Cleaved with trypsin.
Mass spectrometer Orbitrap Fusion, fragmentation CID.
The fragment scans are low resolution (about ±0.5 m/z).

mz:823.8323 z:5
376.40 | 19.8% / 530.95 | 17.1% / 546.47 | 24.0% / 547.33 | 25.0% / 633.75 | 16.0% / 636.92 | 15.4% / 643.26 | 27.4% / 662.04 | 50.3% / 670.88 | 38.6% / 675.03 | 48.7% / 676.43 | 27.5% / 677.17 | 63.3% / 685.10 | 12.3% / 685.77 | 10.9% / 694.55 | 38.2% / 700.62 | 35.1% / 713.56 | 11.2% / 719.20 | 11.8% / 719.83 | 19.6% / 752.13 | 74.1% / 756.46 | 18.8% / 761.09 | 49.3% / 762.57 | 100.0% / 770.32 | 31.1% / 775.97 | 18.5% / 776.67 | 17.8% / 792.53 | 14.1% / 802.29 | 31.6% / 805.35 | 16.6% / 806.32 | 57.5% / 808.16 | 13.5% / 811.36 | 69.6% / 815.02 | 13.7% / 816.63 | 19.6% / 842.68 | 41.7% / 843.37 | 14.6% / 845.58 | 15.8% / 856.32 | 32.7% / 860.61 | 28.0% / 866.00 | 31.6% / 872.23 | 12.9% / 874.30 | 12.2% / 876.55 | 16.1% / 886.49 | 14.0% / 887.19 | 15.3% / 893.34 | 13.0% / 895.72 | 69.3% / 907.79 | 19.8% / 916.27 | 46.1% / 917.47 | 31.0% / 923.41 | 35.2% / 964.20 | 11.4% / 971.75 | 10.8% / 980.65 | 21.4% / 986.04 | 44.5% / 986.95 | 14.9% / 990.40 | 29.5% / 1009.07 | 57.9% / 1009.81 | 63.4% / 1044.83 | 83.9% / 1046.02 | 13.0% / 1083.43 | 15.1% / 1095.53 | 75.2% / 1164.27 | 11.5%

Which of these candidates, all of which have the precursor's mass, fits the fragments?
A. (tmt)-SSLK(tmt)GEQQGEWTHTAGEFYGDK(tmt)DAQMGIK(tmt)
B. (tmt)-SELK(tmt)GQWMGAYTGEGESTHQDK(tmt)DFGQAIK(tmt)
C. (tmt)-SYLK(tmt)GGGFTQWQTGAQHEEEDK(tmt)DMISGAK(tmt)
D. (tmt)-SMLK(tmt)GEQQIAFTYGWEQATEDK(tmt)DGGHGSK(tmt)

A
The b and y ions that match come to 28 for A, 5 for B, 6 for C and 3 for D.

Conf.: 0.99
Labelled peaks:
762.57: b17(3+)
1044.83: y15(2+)
1095.53: y16(2+)
752.13: b10(2+)
895.72: b12(2+)
677.17: y4 or b14(3+)
1009.07: y14(2+)
761.09: y10(2+)
675.03: y8(2+)
842.68: y11(2+)
923.41: b21(3+)
700.62: b15(3+)
546.47: y3
980.65: y13(2+)
376.40: y1
530.95: b6(2+)
805.35: y5
876.55: y6
964.20: b13(2+)